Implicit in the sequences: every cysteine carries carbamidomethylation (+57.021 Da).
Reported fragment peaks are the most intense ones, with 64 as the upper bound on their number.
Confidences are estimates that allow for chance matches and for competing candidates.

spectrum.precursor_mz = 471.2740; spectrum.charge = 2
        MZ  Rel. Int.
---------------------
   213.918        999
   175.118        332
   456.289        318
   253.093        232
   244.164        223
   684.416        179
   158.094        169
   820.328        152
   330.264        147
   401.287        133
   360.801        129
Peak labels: y1+ (175.118) | y4+ (456.289) | y6+ (684.416) | y1-NH3+ (158.094)
Likeliest peptide: SGIDIPLAR
Match confidence: highly likely
Also possible: none
Chemical formula: C41H72N12O13
Explained intensity: 33%
Bond coverage: 3 of 8
Taxon: Mycobacterium tuberculosis
Residues the ladder does not order: S1-I3, D4-I5, P6-A8

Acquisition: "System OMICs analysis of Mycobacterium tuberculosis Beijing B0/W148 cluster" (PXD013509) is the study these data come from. Source species: Mycobacterium tuberculosis. Recorded for this sample: material: cells; medium: Middlebrook 7H9 with OADC; extract: whole-cell lysate, in-gel trypsin digest. The protease used was trypsin. Spectra from Q Exactive.